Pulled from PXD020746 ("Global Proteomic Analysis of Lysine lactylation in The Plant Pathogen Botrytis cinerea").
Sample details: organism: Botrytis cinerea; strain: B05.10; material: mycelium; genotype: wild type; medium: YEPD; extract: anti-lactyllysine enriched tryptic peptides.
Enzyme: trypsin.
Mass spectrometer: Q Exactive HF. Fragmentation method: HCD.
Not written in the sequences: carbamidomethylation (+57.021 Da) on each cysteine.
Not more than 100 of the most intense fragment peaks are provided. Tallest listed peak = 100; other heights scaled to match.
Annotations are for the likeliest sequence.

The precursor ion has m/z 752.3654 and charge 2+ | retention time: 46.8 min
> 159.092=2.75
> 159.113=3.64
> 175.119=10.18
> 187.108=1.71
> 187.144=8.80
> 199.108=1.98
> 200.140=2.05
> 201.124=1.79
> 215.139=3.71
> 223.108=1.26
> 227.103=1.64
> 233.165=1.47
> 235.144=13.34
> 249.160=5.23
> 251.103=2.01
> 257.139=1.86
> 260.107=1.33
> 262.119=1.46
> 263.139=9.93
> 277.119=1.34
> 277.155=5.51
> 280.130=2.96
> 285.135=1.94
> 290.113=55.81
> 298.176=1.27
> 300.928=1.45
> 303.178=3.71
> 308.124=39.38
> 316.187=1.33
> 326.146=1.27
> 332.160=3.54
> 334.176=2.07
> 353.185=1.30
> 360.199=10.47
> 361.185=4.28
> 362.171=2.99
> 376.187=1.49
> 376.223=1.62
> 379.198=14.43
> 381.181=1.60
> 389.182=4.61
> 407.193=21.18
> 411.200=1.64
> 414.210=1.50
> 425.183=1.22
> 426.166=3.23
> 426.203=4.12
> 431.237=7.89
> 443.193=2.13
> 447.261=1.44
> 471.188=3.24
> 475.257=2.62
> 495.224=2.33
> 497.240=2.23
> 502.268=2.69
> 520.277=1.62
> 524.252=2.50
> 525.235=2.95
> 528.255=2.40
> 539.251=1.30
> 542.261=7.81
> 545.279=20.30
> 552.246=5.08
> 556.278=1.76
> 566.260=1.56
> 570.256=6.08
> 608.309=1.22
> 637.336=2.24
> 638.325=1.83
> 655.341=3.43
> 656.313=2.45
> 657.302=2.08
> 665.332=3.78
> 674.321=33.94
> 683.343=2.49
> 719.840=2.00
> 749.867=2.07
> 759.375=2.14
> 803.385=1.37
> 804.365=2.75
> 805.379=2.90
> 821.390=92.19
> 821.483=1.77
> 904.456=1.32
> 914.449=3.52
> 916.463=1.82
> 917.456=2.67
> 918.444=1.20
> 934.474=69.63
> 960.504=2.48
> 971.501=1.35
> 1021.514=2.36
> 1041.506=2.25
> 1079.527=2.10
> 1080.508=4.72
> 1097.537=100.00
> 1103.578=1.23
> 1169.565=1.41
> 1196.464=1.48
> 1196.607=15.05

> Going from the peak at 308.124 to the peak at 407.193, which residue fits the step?
The distance between the peaks is 99.069, which fits the residue mass of valine (V), 99.068.

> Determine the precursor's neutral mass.
That works out to 1502.716 Da: (m/z − 1.00728) × 2.

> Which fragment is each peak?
[(175.12, "y1 +R"), (303.18, "y2 +Q"), (360.20, "y3 +G"), (431.24, "y4 +A"), (545.28, "y5 +N"), (674.32, "y6 +E"), (821.39, "y7 +F"), (411.20, "y7^2"), (934.47, "y8 +L"), (1097.54, "y9 +Y"), (1196.61, "y10 +V"), (308.12, "b3 +GSY"), (407.19, "b4 +V"), (570.26, "b5 +Y"), (683.34, "b6 +L"), (414.21, "y4-NH3"), (528.26, "y5-NH3"), (656.31, "y6-H2O"), (803.39, "y7-H2O"), (804.37, "y7-NH3"), (916.46, "y8-H2O"), (917.46, "y8-NH3"), (1079.53, "y9-H2O"), (1080.51, "y9-NH3"), (290.11, "b3-H2O"), (389.18, "b4-H2O"), (552.25, "b5-H2O"), (665.33, "b6-H2O"), (280.13, "a3"), (379.20, "a4"), (542.26, "a5"), (655.34, "a6"), (223.11, "int SY-CO"), (235.14, "int YV-CO"), (249.16, "int YL-CO"), (251.10, "int SY"), (263.14, "int YV"), (277.12, "int FE"), (277.16, "int YL"), (376.22, "int VYL"), (426.20, "int YVY")]

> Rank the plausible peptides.
GSYVYLFENAGQR
Estimated probability: 99%

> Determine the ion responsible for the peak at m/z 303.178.
The annotation at m/z 303.178 is y2, which stands for the last 2 residues (QR), charge 1+.

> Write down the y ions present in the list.
y1, y2, y3, y4, y5, y6, y7, y8, y9 and y10.

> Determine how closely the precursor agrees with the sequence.
From the calculated m/z, 752.3650, an error of +0.6 ppm follows.

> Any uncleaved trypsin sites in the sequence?
No.